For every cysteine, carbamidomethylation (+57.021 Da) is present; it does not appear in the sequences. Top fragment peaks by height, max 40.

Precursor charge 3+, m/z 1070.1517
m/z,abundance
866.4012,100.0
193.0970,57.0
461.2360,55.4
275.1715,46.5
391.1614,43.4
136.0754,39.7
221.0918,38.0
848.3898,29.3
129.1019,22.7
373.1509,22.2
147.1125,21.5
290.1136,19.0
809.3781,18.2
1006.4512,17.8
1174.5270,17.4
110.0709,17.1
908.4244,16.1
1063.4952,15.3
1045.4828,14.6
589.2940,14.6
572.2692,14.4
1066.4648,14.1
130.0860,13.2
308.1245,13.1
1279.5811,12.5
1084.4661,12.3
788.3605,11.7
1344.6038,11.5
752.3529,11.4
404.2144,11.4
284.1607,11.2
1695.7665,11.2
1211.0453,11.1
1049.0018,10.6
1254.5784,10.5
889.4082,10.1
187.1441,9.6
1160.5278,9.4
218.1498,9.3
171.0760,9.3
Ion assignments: 110.0709 imm H, 129.1019 y1-H2O+, 130.0860 y1-NH3+, 136.0754 imm Y, 147.1125 y1+, 193.0970 a2+, 218.1498 y2+, 221.0918 b2+, 275.1715 y3+, 290.1136 b3-H2O+, 308.1245 b3+, 391.1614 b4-H2O+, 404.2144 y4+, 461.2360 y5+, 572.2692 y6-NH3+, 589.2940 y6+, 752.3529 y7+, 788.3605 b7+, 809.3781 y8+, 848.3898 b15++, 866.4012 y9+, 889.4082 b8+, 1006.4512 b18++, 1066.4648 y10-H2O+, 1084.4661 y10+, 1160.5278 y21++, 1211.0453 y22++, 1254.5784 y12+, 1279.5811 y23++, 1695.7665 b15+
Peptide call: GYSTIEHTGFRPSFDVCGIW[Dioxidation]GGYQGEGAK
Chance of being right: 90%
Modifications: dioxidation on W20
Elemental formula: C142H202N38O46S
Theoretical neutral mass: 3207.4356 Da
Precursor error: -0.7 ppm
Matched intensity: 84%
Bonds covered: 18 of 28
Observed mass: 3207.433 Da

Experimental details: Species: Prevotella intermedia ATCC 25611 = DSM 20706. The sample: strain: ATCC 25611; medium: brain-heart infusion and tryptic soy broth with hemin, vitamin K and cysteine; time: 24 h growth. The protease here was trypsin. Mass spectrometer: Orbitrap Fusion Lumos.